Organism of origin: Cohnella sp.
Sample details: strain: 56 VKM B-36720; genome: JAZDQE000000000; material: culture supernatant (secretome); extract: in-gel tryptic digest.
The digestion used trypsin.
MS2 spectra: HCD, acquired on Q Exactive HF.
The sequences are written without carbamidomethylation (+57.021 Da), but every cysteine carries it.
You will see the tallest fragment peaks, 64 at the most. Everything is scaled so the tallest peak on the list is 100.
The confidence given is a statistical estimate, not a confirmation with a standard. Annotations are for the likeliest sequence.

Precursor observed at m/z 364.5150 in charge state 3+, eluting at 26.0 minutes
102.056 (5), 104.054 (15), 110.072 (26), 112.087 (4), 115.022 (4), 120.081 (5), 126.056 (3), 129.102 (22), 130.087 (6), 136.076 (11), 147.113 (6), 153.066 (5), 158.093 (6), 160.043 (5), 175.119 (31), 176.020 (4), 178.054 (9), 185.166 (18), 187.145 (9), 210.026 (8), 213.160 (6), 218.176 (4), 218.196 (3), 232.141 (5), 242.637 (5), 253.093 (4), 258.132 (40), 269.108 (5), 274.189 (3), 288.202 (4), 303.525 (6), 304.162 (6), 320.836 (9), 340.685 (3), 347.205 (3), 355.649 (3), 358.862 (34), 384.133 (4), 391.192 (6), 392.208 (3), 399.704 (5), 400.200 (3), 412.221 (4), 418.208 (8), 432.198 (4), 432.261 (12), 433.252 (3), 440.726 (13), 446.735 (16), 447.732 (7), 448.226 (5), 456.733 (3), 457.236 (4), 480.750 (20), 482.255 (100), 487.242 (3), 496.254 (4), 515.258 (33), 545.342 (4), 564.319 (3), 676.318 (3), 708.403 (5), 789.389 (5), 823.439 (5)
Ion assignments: 175.119 -> y1 +R, 304.162 -> y2 +E, 432.261 -> y3 +K, 545.342 -> y4 +I, 708.403 -> y5 +Y, 823.439 -> y6 +D, 412.221 -> y6²⁺, 480.750 -> y7²⁺ +H, 320.836 -> y7³⁺, 269.108 -> b2 +MH, 384.133 -> b3 +D, 158.093 -> y1-NH3, 102.056 -> E immonium, 104.054 -> M immonium, 110.072 -> H immonium, 112.087 -> R-NH3 immonium, 136.076 -> Y immonium
Leading candidate: MHDYIKER 99%
Modified residues: none
Formula: C47H74N14O14S
Matched intensity: 27%
Bond coverage: 7 of 7
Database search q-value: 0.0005
Measured neutral mass: 1090.523 Da
Order not fixed by the main ion series: none